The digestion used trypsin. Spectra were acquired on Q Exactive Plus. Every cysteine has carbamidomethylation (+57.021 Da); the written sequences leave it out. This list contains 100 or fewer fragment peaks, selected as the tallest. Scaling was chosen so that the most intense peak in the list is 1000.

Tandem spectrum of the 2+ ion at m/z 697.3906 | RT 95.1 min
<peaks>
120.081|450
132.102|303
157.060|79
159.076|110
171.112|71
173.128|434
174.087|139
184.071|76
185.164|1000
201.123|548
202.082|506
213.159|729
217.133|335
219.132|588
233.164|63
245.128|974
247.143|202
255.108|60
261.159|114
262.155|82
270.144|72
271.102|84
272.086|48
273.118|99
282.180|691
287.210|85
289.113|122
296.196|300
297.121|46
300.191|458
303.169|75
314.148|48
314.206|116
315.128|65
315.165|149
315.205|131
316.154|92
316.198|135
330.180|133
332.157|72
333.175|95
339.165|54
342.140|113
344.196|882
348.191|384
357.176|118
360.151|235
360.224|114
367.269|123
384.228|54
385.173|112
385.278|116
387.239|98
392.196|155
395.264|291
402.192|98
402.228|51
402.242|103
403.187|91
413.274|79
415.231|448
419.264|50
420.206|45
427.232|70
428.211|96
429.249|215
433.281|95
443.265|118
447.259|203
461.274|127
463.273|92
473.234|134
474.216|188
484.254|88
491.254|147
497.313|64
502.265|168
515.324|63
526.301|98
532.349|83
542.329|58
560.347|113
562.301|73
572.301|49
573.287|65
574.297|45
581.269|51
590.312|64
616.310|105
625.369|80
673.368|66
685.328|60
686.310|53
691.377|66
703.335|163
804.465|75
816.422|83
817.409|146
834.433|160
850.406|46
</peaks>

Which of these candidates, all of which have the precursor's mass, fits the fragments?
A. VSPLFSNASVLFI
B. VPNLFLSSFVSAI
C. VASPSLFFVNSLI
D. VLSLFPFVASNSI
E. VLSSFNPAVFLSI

D; VLSLFPFVASNSI.

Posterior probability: 99%
Marked peaks:
120.081  imm F
132.102  y(1)
159.076  internal-AS
171.112  internal-VA
174.087  internal-SN-CO
184.071  internal-SN-H2O
185.164  a(2)
201.123  y(2)-H2O
202.082  internal-SN
213.159  b(2)
217.133  internal-FP-CO
219.132  y(2)
233.164  internal-LF-CO
245.128  internal-FP
247.143  internal-FV
255.108  internal-ASN-H2O
261.159  internal-LF
271.102  internal-SNS-H2O
273.118  internal-ASN
282.180  b(3)-H2O
289.113  internal-SNS
296.196  internal-LSL-H2O
300.191  b(3)
314.206  internal-LSL
315.165  y(3)-H2O
316.154  y(3)-NH3
330.180  internal-SLF-H2O
333.175  y(3)
344.196  internal-PFV
348.191  internal-SLF
360.151  internal-ASNS
385.278  a(4)
392.196  internal-FPF
395.264  b(4)-H2O
402.192  y(4)-H2O
403.187  y(4)-NH3
413.274  b(4)
415.231  internal-PFVA
420.206  y(4)
461.274  internal-LSLF
473.234  y(5)-H2O
474.216  y(5)-NH3
502.265  internal-PFVAS
532.349  a(5)
542.329  b(5)-H2O
560.347  b(5)
572.301  y(6)-H2O
573.287  y(6)-NH3
590.312  y(6)
616.310  internal-PFVASN
804.465  b(7)
816.422  y(8)-H2O
817.409  y(8)-NH3
834.433  y(8)